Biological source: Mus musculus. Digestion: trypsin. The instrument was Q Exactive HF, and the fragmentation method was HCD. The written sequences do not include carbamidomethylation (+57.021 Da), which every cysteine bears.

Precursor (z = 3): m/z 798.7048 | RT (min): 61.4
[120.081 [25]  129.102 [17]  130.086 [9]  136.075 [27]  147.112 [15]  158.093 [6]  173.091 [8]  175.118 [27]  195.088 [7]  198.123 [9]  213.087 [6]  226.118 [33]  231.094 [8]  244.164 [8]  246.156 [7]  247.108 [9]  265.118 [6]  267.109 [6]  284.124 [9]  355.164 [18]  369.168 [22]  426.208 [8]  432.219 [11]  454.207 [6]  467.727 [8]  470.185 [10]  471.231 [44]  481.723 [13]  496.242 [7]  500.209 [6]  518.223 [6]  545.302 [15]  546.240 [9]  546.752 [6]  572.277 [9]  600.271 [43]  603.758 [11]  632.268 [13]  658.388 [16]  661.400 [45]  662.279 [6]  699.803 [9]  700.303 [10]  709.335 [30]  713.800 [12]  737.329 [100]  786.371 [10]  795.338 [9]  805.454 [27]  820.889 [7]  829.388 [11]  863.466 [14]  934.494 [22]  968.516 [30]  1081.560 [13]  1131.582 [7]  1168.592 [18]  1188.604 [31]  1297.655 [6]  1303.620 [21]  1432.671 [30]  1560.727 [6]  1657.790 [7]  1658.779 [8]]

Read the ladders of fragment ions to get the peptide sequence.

The precursor at m/z 798.7048, charge 3+, has a neutral mass of 2393.093 Da.

The y ladder begins at 19.018 (water plus a proton) and is read from the C-terminus:
y1 175.118: +156.100 = R
y3 432.219: +257.101 = a gap (could be A + W, or C(+57.02) + P, or E + Q, in either order)
y4 545.302: +113.083 = L/I
y5 658.388: +113.086 = L/I
y6 805.454: +147.066 = F
y7 968.516: +163.062 = Y
y8 1131.582: +163.066 = Y
y9 1188.604: +57.022 = G
y10 1303.620: +115.016 = D
y11 1432.671: +129.051 = E
y12 1560.727: +128.056 = Q
y13 1657.790: +97.063 = P
Step from the last y ion to MH+: 736.31 = a gap that this step does not resolve

b ions read from the N-terminal end; the starting point is a proton (1.007):
b 471.231: +470.224 = a gap that this step does not resolve
b 600.271: +129.040 = E
b 737.329: +137.058 = H

These singly charged ions give only part of the sequence: {470.224}EHPQEDGYYFLL{257.101}R. Read L as L or I.

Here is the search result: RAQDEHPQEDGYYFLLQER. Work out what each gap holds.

470.224 Da is RAQD, whose residues add up to 470.224.
257.101 Da is QE, whose residues add up to 257.101.
Whole peptide: calculated 2393.104 Da, measured 2393.093.

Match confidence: 0.99
Annotation: 120.081 is immonium F, 136.075 is immonium Y, 158.093 is y1-17, 175.118 is y1, 198.123 is internal PQ-28, 226.118 is internal PQ, 267.109 is internal EH, 369.168 is b6^2+, 432.219 is y3, 454.207 is b4-17, 470.185 is internal PQED, 471.231 is b4, 481.723 is b8^2+, 545.302 is y4, 546.240 is b9^2+, 572.277 is a5, 600.271 is b5, 603.758 is b10^2+, 632.268 is b11^2+, 658.388 is y5, 709.335 is a6, 713.800 is b12^2+, 737.329 is b6, 795.338 is b13^2+, 805.454 is y6, 820.889 is y13-17^2+, 829.388 is y13^2+, 968.516 is y7, 1131.582 is y8, 1188.604 is y9, 1303.620 is y10, 1432.671 is y11, 1560.727 is y12, 1657.790 is y13